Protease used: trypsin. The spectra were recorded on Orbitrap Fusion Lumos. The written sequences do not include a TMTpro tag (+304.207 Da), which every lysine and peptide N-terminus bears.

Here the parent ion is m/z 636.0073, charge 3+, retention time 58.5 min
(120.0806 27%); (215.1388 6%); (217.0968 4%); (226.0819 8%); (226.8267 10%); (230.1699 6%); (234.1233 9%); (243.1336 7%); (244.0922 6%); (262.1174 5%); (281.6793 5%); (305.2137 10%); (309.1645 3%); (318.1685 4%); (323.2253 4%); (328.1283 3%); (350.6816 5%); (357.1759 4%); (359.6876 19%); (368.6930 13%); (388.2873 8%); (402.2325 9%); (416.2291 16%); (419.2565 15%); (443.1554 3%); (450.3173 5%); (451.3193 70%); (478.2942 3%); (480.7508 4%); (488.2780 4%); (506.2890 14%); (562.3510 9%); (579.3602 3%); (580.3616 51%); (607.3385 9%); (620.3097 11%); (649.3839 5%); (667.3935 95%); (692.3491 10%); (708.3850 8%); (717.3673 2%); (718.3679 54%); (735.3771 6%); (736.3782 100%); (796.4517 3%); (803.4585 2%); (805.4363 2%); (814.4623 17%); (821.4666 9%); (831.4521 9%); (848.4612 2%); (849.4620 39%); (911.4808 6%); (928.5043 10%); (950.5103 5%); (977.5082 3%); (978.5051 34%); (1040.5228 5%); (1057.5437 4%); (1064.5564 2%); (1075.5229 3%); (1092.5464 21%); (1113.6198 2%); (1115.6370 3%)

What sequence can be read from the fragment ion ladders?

A neutral mass of 1905.000 Da follows from the precursor at m/z 636.0073 with charge 3+.

y series from the C-terminal end, starting value H2O + H+ (19.018):
y1 451.3193: +432.3015 = K(+304.21)
y2 580.3616: +129.0423 = E
y3 667.3935: +87.0319 = S
y4 814.4623: +147.0688 = F
y5 928.5043: +114.0420 = N
y6 1057.5437: +129.0394 = E
Difference between MH+ and the last y ion: 848.46 = residues left unassigned

b ladder from the N-terminus, baseline proton = 1.007:
b1 419.2565: +418.2492 = N with the terminal +304.21
b2 506.2890: +87.0325 = S
b4 736.3782: +230.0892 = tentatively E + T, or M + V, order unknown
b5 849.4620: +113.0838 = L/I
b6 978.5051: +129.0431 = E
b7 1092.5464: +114.0413 = N

The steps fix NS<gap 230.0892>LENFSEK, where a mass stands for residues that they leave open. Leu and Ile weigh the same, so both are written L.

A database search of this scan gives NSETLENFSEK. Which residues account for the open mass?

230.0892: ET, 230.090 by calculation
Calculated mass 1904.998 Da; observed 1905.000 Da.

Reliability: firm, 99%
Annotated peaks: 120.0806 is immonium F, 215.1388 is int TL, 226.0819 is int EN-H2O, 234.1233 is int NF-CO, 243.1336 is int LE, 244.0922 is int EN, 262.1174 is int NF, 281.6793 is y2-H2O++, 305.2137 is tag ion, 357.1759 is int LEN, 419.2565 is b1, 451.3193 is y1, 478.2942 is a2, 488.2780 is b2-H2O, 506.2890 is b2, 562.3510 is y2-H2O, 580.3616 is y2, 607.3385 is a3, 649.3839 is y3-H2O, 667.3935 is y3, 692.3491 is y9-NH3++, 708.3850 is a4, 718.3679 is b4-H2O, 735.3771 is y10-H2O++, 736.3782 is b4, 796.4517 is y4-H2O, 814.4623 is y4, 821.4666 is a5, 831.4521 is b5-H2O, 849.4620 is b5, 911.4808 is y5-NH3, 928.5043 is y5, 950.5103 is a6, 978.5051 is b6, 1040.5228 is y6-NH3, 1057.5437 is y6, 1064.5564 is a7, 1075.5229 is b7-NH3, 1092.5464 is b7